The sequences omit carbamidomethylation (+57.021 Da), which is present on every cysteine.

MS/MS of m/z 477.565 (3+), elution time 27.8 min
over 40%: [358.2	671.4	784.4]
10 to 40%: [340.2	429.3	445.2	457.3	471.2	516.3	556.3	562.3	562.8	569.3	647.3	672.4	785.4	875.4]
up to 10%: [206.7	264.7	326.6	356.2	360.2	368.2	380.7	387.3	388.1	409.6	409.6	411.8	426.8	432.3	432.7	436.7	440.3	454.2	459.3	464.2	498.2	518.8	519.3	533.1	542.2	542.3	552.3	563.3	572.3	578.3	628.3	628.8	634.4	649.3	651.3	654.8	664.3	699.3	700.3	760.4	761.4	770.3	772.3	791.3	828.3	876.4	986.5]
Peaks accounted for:
445.2  y4
516.3  y5 +A
647.3  y6 +M
760.4  y7 +L
380.7  y7^2
875.4  y8 +D
358.2  b3 +SNR
457.3  b4 +V
556.3  b5 +V
671.4  b6 +D
784.4  b7 +L
986.5  b9 +MA
562.3  b10^2 +H
498.2  y5-H2O
340.2  b3-H2O
440.3  b4-NH3
429.3  a4 or y8-H2O^2
785.4  b7+i
Suggested sequence: SNRVVDLMAHMAS
Probability correct: 0.99
Formula: C58H99N19O19S2; Share of listed intensity explained: 56%; Protein: Glyceraldehyde-3-phosphate dehydrogenase (GAPDH, P04406); Observed mass: 1429.673 Da

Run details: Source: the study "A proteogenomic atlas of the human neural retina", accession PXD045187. This sample is of Homo sapiens origin. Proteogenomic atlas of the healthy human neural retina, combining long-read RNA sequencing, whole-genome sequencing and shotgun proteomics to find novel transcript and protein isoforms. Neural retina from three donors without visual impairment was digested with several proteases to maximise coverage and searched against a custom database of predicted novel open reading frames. Recorded for this sample: material: neural retina; clinical group: healthy (no visual impairment). Proteolytic enzyme: chymotrypsin. Tandem mass spectra were obtained on timsTOF Pro 2. Fragment m/z values are accurate only to about 0.5.